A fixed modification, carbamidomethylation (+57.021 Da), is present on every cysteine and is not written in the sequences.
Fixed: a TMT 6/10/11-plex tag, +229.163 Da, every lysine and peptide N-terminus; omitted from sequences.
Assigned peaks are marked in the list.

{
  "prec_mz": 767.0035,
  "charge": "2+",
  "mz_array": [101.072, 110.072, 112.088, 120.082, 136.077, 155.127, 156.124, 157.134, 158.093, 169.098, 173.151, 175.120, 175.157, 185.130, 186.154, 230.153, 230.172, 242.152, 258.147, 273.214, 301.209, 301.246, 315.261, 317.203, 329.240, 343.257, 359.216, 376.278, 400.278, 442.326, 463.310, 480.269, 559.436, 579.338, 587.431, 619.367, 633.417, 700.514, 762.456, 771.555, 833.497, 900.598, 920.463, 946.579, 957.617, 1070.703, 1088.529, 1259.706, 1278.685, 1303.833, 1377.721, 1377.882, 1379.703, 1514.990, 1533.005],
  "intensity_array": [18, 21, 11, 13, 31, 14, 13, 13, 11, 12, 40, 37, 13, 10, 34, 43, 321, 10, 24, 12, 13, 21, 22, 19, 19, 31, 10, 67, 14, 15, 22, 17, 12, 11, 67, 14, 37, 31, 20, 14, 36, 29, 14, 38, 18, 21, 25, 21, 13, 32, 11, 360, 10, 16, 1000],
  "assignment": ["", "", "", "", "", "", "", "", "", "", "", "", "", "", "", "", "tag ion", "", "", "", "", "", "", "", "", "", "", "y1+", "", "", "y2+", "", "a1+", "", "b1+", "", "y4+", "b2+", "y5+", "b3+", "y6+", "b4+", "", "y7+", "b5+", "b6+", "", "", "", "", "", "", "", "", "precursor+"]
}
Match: KIAEGLSK
Match probability: 0.90
Modifications: only the fixed ones; Elemental formula: C61[13C]12H128N13[15N]3O18; Bonds covered: 7 of 7; Protein: DNA starvation/stationary phase protection protein (H16_A3108, Q0K738); Protein positions: 20-27; Species: Cupriavidus necator

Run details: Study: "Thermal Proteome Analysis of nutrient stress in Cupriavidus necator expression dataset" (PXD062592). The sample is from Cupriavidus necator H16. Sample conditions: strain: H16; material: cells. The protease here was trypsin. The mass spectrometer was Q Exactive. The software merged each recognised isotope cluster into one peak at charge 1.